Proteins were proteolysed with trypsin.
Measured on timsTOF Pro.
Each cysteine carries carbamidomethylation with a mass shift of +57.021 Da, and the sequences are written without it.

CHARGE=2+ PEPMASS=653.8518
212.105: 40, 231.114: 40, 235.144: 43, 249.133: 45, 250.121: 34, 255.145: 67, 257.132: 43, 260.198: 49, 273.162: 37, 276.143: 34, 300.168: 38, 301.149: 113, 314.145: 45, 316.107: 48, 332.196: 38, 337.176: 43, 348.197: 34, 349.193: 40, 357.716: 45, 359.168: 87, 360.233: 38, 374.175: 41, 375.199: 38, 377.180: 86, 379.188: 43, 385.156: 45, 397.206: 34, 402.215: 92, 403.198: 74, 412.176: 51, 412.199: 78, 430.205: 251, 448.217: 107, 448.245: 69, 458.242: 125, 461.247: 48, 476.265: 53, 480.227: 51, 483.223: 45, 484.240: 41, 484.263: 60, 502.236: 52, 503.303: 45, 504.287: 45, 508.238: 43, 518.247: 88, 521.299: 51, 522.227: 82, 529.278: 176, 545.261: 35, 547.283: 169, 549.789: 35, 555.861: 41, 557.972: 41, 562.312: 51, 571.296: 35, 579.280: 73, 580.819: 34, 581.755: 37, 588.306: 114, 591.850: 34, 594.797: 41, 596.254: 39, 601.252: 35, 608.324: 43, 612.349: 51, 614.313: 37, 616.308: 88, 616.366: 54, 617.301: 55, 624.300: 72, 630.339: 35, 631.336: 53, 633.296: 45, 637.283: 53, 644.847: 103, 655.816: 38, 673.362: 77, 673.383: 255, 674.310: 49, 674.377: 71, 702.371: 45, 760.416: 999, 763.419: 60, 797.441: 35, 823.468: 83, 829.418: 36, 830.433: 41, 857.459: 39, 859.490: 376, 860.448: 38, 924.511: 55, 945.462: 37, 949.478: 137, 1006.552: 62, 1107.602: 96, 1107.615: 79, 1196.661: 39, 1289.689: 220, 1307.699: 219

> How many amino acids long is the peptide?
It contains 14 residues.

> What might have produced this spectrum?
1. AGATFVSGADAVIK - firm

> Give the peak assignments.
260.198 (y2); 301.149 (b4); 377.180 (int(GATF)); 430.205 (b5-H2O); 448.217 (b5); 529.278 (b6-H2O); 547.283 (b6); 580.819 (y12-H2O 2+); 616.308 (b7-H2O); 616.366 (y6); 644.847 (p-H2O 2+); 673.383 (y7); 760.416 (y8); 859.490 (y9); 1006.552 (y10); 1107.602 (y11)

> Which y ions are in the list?
y2, y6, y7, y8, y9, y10 and y11.

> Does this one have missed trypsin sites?
The peptide contains none.

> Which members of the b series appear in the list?
b4, b5 and b6.

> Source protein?
S-layer protein (rsaA, P35828), residues 993 to 1006.